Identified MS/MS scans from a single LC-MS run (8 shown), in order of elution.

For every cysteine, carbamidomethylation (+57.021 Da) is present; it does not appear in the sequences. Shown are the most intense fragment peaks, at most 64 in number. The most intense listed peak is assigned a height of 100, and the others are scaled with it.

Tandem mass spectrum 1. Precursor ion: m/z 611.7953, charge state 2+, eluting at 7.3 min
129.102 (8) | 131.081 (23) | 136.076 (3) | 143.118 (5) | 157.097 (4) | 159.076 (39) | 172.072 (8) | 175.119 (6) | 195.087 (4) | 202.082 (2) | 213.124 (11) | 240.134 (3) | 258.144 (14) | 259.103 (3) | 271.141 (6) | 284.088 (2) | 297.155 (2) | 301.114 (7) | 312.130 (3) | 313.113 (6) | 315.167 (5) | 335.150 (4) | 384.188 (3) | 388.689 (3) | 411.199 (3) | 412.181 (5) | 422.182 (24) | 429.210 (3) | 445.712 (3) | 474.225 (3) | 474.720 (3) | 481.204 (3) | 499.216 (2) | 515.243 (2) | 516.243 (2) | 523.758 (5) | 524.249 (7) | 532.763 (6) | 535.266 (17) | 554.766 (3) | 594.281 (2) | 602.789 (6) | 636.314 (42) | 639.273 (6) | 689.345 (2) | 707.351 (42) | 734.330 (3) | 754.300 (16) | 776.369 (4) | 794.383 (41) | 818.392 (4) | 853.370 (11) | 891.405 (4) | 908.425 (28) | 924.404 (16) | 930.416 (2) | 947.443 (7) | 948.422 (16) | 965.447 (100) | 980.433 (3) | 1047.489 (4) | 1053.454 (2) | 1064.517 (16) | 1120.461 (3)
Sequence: SAVGNSATISCR, probability 0.99
Explained peaks:
129.102 (8) [int VG-CO] | 131.081 (23) [a2] | 136.076 (3) [?] | 143.118 (5) [?] | 157.097 (4) [int VG] | 159.076 (39) [b2] | 172.072 (8) [?] | 175.119 (6) [y1] | 195.087 (4) [?] | 202.082 (2) [int NS] | 213.124 (11) [?] | 240.134 (3) [b3-H2O] | 258.144 (14) [b3] | 259.103 (3) [int GNS] | 271.141 (6) [int VGN] | 284.088 (2) [?] | 297.155 (2) [b4-H2O] | 301.114 (7) [?] | 312.130 (3) [?] | 313.113 (6) [?] | 315.167 (5) [b4] | 335.150 (4) [y2] | 384.188 (3) [?] | 388.689 (3) [y7-H2O++] | 411.199 (3) [b5-H2O] | 412.181 (5) [b5-NH3] | 422.182 (24) [y3] | 429.210 (3) [b5] | 445.712 (3) [y8-H2O++] | 474.225 (3) [y9-H2O++] | 474.720 (3) [?] | 481.204 (3) [?] | 499.216 (2) [b6-NH3] | 515.243 (2) [?] | 516.243 (2) [b6] | 523.758 (5) [y10-H2O++] | 524.249 (7) [y10-NH3++] | 532.763 (6) [y10++] | 535.266 (17) [y4] | 554.766 (3) [?] | 594.281 (2) [?] | 602.789 (6) [precursor-H2O++] | 636.314 (42) [y5] | 639.273 (6) [?] | 689.345 (2) [y6-H2O] | 707.351 (42) [y6] | 734.330 (3) [?] | 754.300 (16) [?] | 776.369 (4) [y7-H2O] | 794.383 (41) [y7] | 818.392 (4) [?] | 853.370 (11) [?] | 891.405 (4) [y8-NH3] | 908.425 (28) [y8] | 924.404 (16) [?] | 930.416 (2) [?] | 947.443 (7) [y9-H2O] | 948.422 (16) [y9-NH3] | 965.447 (100) [y9] | 980.433 (3) [?] | 1047.489 (4) [y10-NH3] | 1053.454 (2) [?] | 1064.517 (16) [y10] | 1120.461 (3) [?]
Another precursor seems to contribute: NGEAVDYEGDR (2+), giving b2 172.072, b3 301.114, y5 639.273, y6 754.300, y7 853.370, y8 924.404, y9 1053.454

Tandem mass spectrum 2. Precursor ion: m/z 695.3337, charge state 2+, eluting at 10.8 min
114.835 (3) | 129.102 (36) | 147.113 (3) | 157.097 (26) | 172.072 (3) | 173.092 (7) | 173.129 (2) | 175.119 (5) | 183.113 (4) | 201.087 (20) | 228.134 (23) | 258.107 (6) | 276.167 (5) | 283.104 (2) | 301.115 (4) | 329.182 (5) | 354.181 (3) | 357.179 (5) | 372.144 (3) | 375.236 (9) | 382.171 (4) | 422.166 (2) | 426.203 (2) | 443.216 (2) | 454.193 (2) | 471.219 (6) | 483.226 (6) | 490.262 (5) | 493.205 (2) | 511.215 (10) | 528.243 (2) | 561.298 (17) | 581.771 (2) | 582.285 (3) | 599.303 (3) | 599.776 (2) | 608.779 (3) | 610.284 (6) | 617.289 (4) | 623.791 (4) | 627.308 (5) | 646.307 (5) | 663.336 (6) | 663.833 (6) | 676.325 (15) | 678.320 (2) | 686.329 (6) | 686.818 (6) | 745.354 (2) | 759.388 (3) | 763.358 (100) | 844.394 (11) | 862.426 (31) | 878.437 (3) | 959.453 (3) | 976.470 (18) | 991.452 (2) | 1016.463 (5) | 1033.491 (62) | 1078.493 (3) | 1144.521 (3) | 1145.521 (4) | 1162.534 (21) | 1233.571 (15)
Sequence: GVAEGNVSDADVTR, probability 0.99
Explained peaks:
114.835 (3) [?] | 129.102 (36) [a2] | 147.113 (3) [?] | 157.097 (26) [b2] | 172.072 (3) [int GN] | 173.092 (7) [int AE-CO] | 173.129 (2) [?] | 175.119 (5) [y1] | 183.113 (4) [?] | 201.087 (20) [int AE] | 228.134 (23) [b3] | 258.107 (6) [int AEG] | 276.167 (5) [y2] | 283.104 (2) [int EGN-H2O] | 301.115 (4) [int EGN] | 329.182 (5) [a4] | 354.181 (3) [?] | 357.179 (5) [b4] | 372.144 (3) [?] | 375.236 (9) [y3] | 382.171 (4) [?] | 422.166 (2) [?] | 426.203 (2) [?] | 443.216 (2) [?] | 454.193 (2) [?] | 471.219 (6) [?] | 483.226 (6) [?] | 490.262 (5) [y4] | 493.205 (2) [?] | 511.215 (10) [b6-NH3] | 528.243 (2) [b6] | 561.298 (17) [y5] | 581.771 (2) [y11++] | 582.285 (3) [?] | 599.303 (3) [?] | 599.776 (2) [?] | 608.779 (3) [y12-NH3++] | 610.284 (6) [b7-NH3] | 617.289 (4) [y12++] | 623.791 (4) [?] | 627.308 (5) [b7] | 646.307 (5) [?] | 663.336 (6) [?] | 663.833 (6) [?] | 676.325 (15) [y6] | 678.320 (2) [?] | 686.329 (6) [precursor-H2O++] | 686.818 (6) [precursor-NH3++] | 745.354 (2) [y7-H2O] | 759.388 (3) [?] | 763.358 (100) [y7] | 844.394 (11) [?] | 862.426 (31) [y8] | 878.437 (3) [?] | 959.453 (3) [?] | 976.470 (18) [y9] | 991.452 (2) [?] | 1016.463 (5) [y10-NH3] | 1033.491 (62) [y10] | 1078.493 (3) [?] | 1144.521 (3) [y11-H2O] | 1145.521 (4) [y11-H2O isotope] | 1162.534 (21) [y11] | 1233.571 (15) [y12]

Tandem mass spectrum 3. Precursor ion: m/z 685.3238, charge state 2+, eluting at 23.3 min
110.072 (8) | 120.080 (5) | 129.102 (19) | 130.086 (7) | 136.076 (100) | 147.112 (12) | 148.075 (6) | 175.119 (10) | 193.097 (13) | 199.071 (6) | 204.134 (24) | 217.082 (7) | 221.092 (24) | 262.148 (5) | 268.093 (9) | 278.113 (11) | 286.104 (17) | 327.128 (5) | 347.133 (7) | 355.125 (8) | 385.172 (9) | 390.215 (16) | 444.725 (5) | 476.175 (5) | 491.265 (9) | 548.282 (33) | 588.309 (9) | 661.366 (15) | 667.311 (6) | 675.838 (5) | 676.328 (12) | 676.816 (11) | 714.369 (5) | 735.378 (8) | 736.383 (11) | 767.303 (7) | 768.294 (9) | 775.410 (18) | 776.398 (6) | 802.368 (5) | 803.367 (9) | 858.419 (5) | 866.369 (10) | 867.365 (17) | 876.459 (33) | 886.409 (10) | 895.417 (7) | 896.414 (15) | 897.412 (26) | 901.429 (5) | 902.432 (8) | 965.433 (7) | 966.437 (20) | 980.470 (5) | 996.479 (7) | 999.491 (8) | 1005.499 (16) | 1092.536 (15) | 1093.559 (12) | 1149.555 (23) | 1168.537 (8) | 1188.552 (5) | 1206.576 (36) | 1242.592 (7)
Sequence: YGGSETNLGTWGK, probability 0.99
Explained peaks:
110.072 (8) [?] | 120.080 (5) [?] | 129.102 (19) [y1-H2O] | 130.086 (7) [y1-NH3] | 136.076 (100) [immonium Y] | 147.112 (12) [y1] | 148.075 (6) [?] | 175.119 (10) [?] | 193.097 (13) [a2] | 199.071 (6) [int SE-H2O] | 204.134 (24) [y2] | 217.082 (7) [int SE] | 221.092 (24) [b2] | 262.148 (5) [?] | 268.093 (9) [?] | 278.113 (11) [b3] | 286.104 (17) [?] | 327.128 (5) [?] | 347.133 (7) [b4-H2O] | 355.125 (8) [?] | 385.172 (9) [?] | 390.215 (16) [y3] | 444.725 (5) [?] | 476.175 (5) [b5-H2O] | 491.265 (9) [y4] | 548.282 (33) [y5] | 588.309 (9) [?] | 661.366 (15) [y6] | 667.311 (6) [?] | 675.838 (5) [?] | 676.328 (12) [?] | 676.816 (11) [precursor-NH3++] | 714.369 (5) [?] | 735.378 (8) [?] | 736.383 (11) [?] | 767.303 (7) [?] | 768.294 (9) [?] | 775.410 (18) [y7] | 776.398 (6) [?] | 802.368 (5) [?] | 803.367 (9) [?] | 858.419 (5) [?] | 866.369 (10) [?] | 867.365 (17) [?] | 876.459 (33) [y8] | 886.409 (10) [?] | 895.417 (7) [?] | 896.414 (15) [?] | 897.412 (26) [?] | 901.429 (5) [?] | 902.432 (8) [?] | 965.433 (7) [?] | 966.437 (20) [?] | 980.470 (5) [?] | 996.479 (7) [?] | 999.491 (8) [?] | 1005.499 (16) [y9] | 1092.536 (15) [y10] | 1093.559 (12) [?] | 1149.555 (23) [y11] | 1168.537 (8) [?] | 1188.552 (5) [y12-H2O] | 1206.576 (36) [y12] | 1242.592 (7) [?]

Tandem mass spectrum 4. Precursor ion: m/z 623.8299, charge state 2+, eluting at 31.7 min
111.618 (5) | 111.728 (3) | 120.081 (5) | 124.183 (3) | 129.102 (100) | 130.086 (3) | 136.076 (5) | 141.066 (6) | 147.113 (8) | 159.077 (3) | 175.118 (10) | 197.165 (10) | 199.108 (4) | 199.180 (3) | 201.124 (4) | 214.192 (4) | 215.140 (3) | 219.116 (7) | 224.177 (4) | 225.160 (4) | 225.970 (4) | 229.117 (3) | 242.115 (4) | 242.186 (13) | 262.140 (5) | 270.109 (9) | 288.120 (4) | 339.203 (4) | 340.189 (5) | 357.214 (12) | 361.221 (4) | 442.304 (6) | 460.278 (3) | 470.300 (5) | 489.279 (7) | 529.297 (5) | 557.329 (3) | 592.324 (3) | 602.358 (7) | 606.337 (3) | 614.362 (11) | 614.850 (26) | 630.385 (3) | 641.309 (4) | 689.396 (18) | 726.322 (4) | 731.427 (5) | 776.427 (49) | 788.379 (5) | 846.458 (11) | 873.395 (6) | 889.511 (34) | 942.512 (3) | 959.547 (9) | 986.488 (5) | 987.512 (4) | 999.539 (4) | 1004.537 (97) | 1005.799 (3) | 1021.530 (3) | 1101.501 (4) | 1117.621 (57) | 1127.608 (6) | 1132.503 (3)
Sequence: GTELDTGIALEK, probability 0.90
Explained peaks:
111.618 (5) [?] | 111.728 (3) [?] | 120.081 (5) [?] | 124.183 (3) [?] | 129.102 (100) [y1-H2O] | 130.086 (3) [y1-NH3] | 136.076 (5) [?] | 141.066 (6) [b2-H2O] | 147.113 (8) [y1] | 159.077 (3) [b2] | 175.118 (10) [?] | 197.165 (10) [?] | 199.108 (4) [?] | 199.180 (3) [?] | 201.124 (4) [?] | 214.192 (4) [?] | 215.140 (3) [?] | 219.116 (7) [?] | 224.177 (4) [?] | 225.160 (4) [?] | 225.970 (4) [?] | 229.117 (3) [?] | 242.115 (4) [?] | 242.186 (13) [?] | 262.140 (5) [?] | 270.109 (9) [b3-H2O] | 288.120 (4) [b3] | 339.203 (4) [?] | 340.189 (5) [?] | 357.214 (12) [y7-H2O++] | 361.221 (4) [?] | 442.304 (6) [?] | 460.278 (3) [y4] | 470.300 (5) [?] | 489.279 (7) [?] | 529.297 (5) [?] | 557.329 (3) [?] | 592.324 (3) [?] | 602.358 (7) [?] | 606.337 (3) [?] | 614.362 (11) [?] | 614.850 (26) [?] | 630.385 (3) [y6] | 641.309 (4) [?] | 689.396 (18) [?] | 726.322 (4) [?] | 731.427 (5) [y7] | 776.427 (49) [?] | 788.379 (5) [?] | 846.458 (11) [y8] | 873.395 (6) [?] | 889.511 (34) [?] | 942.512 (3) [y9-NH3] | 959.547 (9) [y9] | 986.488 (5) [?] | 987.512 (4) [?] | 999.539 (4) [?] | 1004.537 (97) [?] | 1005.799 (3) [?] | 1021.530 (3) [?] | 1101.501 (4) [?] | 1117.621 (57) [?] | 1127.608 (6) [?] | 1132.503 (3) [?]
Another precursor seems to contribute: KLDLSSLQSVR (2+), giving y1 175.118, b2 242.186, y3 361.221, b4 470.300, y4 489.279, b5 557.329, y6 689.396, y7 776.427, y8 889.511, y9 1004.537, y10 1117.621

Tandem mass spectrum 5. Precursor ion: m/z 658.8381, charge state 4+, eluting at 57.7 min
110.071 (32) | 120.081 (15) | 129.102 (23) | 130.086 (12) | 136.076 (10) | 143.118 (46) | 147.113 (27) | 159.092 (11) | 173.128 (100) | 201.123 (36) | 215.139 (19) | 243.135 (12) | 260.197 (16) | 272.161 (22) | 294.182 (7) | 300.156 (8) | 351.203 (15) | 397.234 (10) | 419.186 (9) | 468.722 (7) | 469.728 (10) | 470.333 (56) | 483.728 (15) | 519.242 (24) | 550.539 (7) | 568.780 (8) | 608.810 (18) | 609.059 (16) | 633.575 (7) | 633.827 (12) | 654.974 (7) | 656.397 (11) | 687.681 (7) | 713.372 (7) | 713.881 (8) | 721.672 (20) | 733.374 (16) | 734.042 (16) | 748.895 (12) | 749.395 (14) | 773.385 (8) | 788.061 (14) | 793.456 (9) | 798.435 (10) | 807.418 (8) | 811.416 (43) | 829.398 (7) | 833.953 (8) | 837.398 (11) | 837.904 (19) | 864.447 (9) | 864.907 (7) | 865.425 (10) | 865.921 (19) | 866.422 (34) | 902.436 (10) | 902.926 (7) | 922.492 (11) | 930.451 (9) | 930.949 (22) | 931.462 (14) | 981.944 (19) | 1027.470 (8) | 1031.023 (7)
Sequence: TVAYHEAGHAVAGWFLEHADPLLK, probability 0.99
Explained peaks:
110.071 (32) [immonium H] | 120.081 (15) [immonium F] | 129.102 (23) [y1-H2O] | 130.086 (12) [y1-NH3] | 136.076 (10) [immonium Y] | 143.118 (46) [?] | 147.113 (27) [y1] | 159.092 (11) [immonium W] | 173.128 (100) [a2] | 201.123 (36) [b2] | 215.139 (19) [int LE-CO] | 243.135 (12) [int LE] | 260.197 (16) [y2] | 272.161 (22) [b3] | 294.182 (7) [?] | 300.156 (8) [?] | 351.203 (15) [?] | 397.234 (10) [y7++] | 419.186 (9) [?] | 468.722 (7) [?] | 469.728 (10) [?] | 470.333 (56) [y4] | 483.728 (15) [b9++] | 519.242 (24) [b10++] | 550.539 (7) [?] | 568.780 (8) [b11++] | 608.810 (18) [y22++++] | 609.059 (16) [y22++++ isotope] | 633.575 (7) [y23++++] | 633.827 (12) [y23++++ isotope] | 654.974 (7) [?] | 656.397 (11) [y6] | 687.681 (7) [y19+++] | 713.372 (7) [y12++] | 713.881 (8) [y12++ isotope] | 721.672 (20) [b20+++] | 733.374 (16) [y20+++] | 734.042 (16) [?] | 748.895 (12) [y13++] | 749.395 (14) [y13++ isotope] | 773.385 (8) [?] | 788.061 (14) [?] | 793.456 (9) [y7] | 798.435 (10) [y14++] | 807.418 (8) [?] | 811.416 (43) [y22+++] | 829.398 (7) [b8] | 833.953 (8) [y15++] | 837.398 (11) [?] | 837.904 (19) [?] | 864.447 (9) [?] | 864.907 (7) [?] | 865.425 (10) [?] | 865.921 (19) [?] | 866.422 (34) [?] | 902.436 (10) [?] | 902.926 (7) [?] | 922.492 (11) [y8] | 930.451 (9) [?] | 930.949 (22) [?] | 931.462 (14) [?] | 981.944 (19) [?] | 1027.470 (8) [?] | 1031.023 (7) [y19++]

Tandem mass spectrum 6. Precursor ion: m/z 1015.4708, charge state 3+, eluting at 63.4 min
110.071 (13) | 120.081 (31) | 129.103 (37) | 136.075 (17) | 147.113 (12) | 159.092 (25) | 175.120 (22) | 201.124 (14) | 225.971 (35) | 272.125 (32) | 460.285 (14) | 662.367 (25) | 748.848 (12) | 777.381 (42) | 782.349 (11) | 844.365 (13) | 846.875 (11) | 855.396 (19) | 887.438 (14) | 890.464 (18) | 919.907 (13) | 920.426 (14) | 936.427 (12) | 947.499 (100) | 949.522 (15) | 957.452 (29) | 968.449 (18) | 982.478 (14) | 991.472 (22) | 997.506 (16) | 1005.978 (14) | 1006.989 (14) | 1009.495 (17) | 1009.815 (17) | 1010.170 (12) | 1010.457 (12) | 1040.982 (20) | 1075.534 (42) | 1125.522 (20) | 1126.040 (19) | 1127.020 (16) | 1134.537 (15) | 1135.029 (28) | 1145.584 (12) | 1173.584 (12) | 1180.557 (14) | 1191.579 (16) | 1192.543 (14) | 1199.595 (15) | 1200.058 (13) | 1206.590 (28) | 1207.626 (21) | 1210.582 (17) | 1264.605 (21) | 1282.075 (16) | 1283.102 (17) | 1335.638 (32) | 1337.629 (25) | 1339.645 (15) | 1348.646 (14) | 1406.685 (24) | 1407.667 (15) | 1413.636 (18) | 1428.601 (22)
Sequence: GVDVM(ox)EGASIHSNDPLAEMQGLDMATAIR, probability 0.90
Explained peaks:
110.071 (13) [immonium H] | 120.081 (31) [?] | 129.103 (37) [a2] | 136.075 (17) [?] | 147.113 (12) [?] | 159.092 (25) [?] | 175.120 (22) [y1] | 201.124 (14) [int SI] | 225.971 (35) [?] | 272.125 (32) [b3] | 460.285 (14) [y4] | 662.367 (25) [y6] | 748.848 (12) [?] | 777.381 (42) [y7] | 782.349 (11) [?] | 844.365 (13) [b9-H2O] | 846.875 (11) [b17-NH3++] | 855.396 (19) [b17++] | 887.438 (14) [?] | 890.464 (18) [y8] | 919.907 (13) [b18++] | 920.426 (14) [?] | 936.427 (12) [?] | 947.499 (100) [y9] | 949.522 (15) [?] | 957.452 (29) [b10-H2O] | 968.449 (18) [?] | 982.478 (14) [?] | 991.472 (22) [?] | 997.506 (16) [?] | 1005.978 (14) [?] | 1006.989 (14) [?] | 1009.495 (17) [?] | 1009.815 (17) [precursor-NH3+++] | 1010.170 (12) [?] | 1010.457 (12) [?] | 1040.982 (20) [?] | 1075.534 (42) [?] | 1125.522 (20) [b22-H2O++] | 1126.040 (19) [?] | 1127.020 (16) [y21-NH3++] | 1134.537 (15) [b22++] | 1135.029 (28) [?] | 1145.584 (12) [?] | 1173.584 (12) [?] | 1180.557 (14) [?] | 1191.579 (16) [?] | 1192.543 (14) [?] | 1199.595 (15) [y23++] | 1200.058 (13) [?] | 1206.590 (28) [y11] | 1207.626 (21) [?] | 1210.582 (17) [?] | 1264.605 (21) [?] | 1282.075 (16) [?] | 1283.102 (17) [?] | 1335.638 (32) [y12] | 1337.629 (25) [y25++] | 1339.645 (15) [?] | 1348.646 (14) [?] | 1406.685 (24) [y13] | 1407.667 (15) [?] | 1413.636 (18) [?] | 1428.601 (22) [b14]

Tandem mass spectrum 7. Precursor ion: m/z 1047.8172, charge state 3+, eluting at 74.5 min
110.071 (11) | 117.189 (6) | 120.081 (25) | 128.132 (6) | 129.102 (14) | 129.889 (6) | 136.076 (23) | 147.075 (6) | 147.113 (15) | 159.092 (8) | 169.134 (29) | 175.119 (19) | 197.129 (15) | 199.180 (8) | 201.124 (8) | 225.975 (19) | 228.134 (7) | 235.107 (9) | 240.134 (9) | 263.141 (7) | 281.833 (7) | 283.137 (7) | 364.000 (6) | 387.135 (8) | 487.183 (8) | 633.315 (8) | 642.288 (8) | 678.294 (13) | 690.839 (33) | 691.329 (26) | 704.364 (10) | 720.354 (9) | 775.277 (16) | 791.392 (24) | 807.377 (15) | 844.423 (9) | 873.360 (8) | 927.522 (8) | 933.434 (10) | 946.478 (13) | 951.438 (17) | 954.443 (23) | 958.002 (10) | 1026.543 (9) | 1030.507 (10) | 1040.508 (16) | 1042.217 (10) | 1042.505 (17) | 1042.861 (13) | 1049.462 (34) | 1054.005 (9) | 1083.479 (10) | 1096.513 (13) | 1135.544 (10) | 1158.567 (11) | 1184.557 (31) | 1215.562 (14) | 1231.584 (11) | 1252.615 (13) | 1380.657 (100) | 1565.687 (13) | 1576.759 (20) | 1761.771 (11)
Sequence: SSDFQLICPEMEQPVPVTEFSSCNLAR, probability 0.90
Explained peaks:
110.071 (11) [?] | 117.189 (6) [?] | 120.081 (25) [immonium F] | 128.132 (6) [?] | 129.102 (14) [?] | 129.889 (6) [?] | 136.076 (23) [?] | 147.075 (6) [a2] | 147.113 (15) [?] | 159.092 (8) [?] | 169.134 (29) [int PV-CO] | 175.119 (19) [y1] | 197.129 (15) [int PV] | 199.180 (8) [?] | 201.124 (8) [int VT] | 225.975 (19) [?] | 228.134 (7) [int NL] | 235.107 (9) [int FS] | 240.134 (9) [?] | 263.141 (7) [?] | 281.833 (7) [?] | 283.137 (7) [?] | 364.000 (6) [?] | 387.135 (8) [int CPE] | 487.183 (8) [int PEME] | 633.315 (8) [y5] | 642.288 (8) [?] | 678.294 (13) [?] | 690.839 (33) [y12++] | 691.329 (26) [?] | 704.364 (10) [?] | 720.354 (9) [y6] | 775.277 (16) [?] | 791.392 (24) [b7] | 807.377 (15) [y7] | 844.423 (9) [y15-NH3++] | 873.360 (8) [?] | 927.522 (8) [?] | 933.434 (10) [?] | 946.478 (13) [?] | 951.438 (17) [b8] | 954.443 (23) [y8] | 958.002 (10) [?] | 1026.543 (9) [?] | 1030.507 (10) [?] | 1040.508 (16) [?] | 1042.217 (10) [?] | 1042.505 (17) [?] | 1042.861 (13) [?] | 1049.462 (34) [?] | 1054.005 (9) [?] | 1083.479 (10) [y9] | 1096.513 (13) [?] | 1135.544 (10) [?] | 1158.567 (11) [?] | 1184.557 (31) [y10] | 1215.562 (14) [?] | 1231.584 (11) [?] | 1252.615 (13) [?] | 1380.657 (100) [y12] | 1565.687 (13) [b13] | 1576.759 (20) [y14] | 1761.771 (11) [b15]

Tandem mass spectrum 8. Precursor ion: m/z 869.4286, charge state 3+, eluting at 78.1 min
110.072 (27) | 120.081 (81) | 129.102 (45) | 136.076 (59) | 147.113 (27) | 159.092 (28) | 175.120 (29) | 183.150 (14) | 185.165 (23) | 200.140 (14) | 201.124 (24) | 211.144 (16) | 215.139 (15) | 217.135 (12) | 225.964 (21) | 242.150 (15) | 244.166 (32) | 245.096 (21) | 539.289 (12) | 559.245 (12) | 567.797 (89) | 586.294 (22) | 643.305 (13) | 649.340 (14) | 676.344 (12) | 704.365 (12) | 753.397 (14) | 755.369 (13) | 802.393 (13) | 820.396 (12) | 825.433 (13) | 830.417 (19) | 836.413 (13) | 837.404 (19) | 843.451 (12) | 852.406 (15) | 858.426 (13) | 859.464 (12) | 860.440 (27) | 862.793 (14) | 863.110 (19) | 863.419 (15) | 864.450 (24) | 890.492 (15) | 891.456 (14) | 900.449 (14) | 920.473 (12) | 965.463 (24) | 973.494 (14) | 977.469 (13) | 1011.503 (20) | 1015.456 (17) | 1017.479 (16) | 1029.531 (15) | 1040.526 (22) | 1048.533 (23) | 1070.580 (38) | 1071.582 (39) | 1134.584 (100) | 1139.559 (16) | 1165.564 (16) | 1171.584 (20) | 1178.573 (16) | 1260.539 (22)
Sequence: AVM(ox)GFYCGLTSGLVPM(ox)YIGEIAPK, probability 0.90
Explained peaks:
110.072 (27) [?] | 120.081 (81) [immonium F] | 129.102 (45) [y1-H2O] | 136.076 (59) [immonium Y] | 147.113 (27) [y1] | 159.092 (28) [?] | 175.120 (29) [?] | 183.150 (14) [?] | 185.165 (23) [?] | 200.140 (14) [?] | 201.124 (24) [?] | 211.144 (16) [?] | 215.139 (15) [?] | 217.135 (12) [?] | 225.964 (21) [?] | 242.150 (15) [?] | 244.166 (32) [y2] | 245.096 (21) [?] | 539.289 (12) [?] | 559.245 (12) [?] | 567.797 (89) [y10++] | 586.294 (22) [?] | 643.305 (13) [?] | 649.340 (14) [?] | 676.344 (12) [?] | 704.365 (12) [?] | 753.397 (14) [?] | 755.369 (13) [?] | 802.393 (13) [?] | 820.396 (12) [?] | 825.433 (13) [?] | 830.417 (19) [?] | 836.413 (13) [?] | 837.404 (19) [?] | 843.451 (12) [?] | 852.406 (15) [?] | 858.426 (13) [?] | 859.464 (12) [?] | 860.440 (27) [?] | 862.793 (14) [?] | 863.110 (19) [?] | 863.419 (15) [precursor-H2O+++] | 864.450 (24) [?] | 890.492 (15) [y8] | 891.456 (14) [?] | 900.449 (14) [?] | 920.473 (12) [?] | 965.463 (24) [?] | 973.494 (14) [?] | 977.469 (13) [?] | 1011.503 (20) [?] | 1015.456 (17) [?] | 1017.479 (16) [?] | 1029.531 (15) [?] | 1040.526 (22) [?] | 1048.533 (23) [?] | 1070.580 (38) [?] | 1071.582 (39) [?] | 1134.584 (100) [y10] | 1139.559 (16) [?] | 1165.564 (16) [?] | 1171.584 (20) [?] | 1178.573 (16) [?] | 1260.539 (22) [b12]

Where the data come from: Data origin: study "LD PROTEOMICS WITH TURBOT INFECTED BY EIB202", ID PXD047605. The material is from Scophthalmus maximus. The proteins were cleaved with trypsin. Instrument = Q Exactive HF; fragmentation = HCD.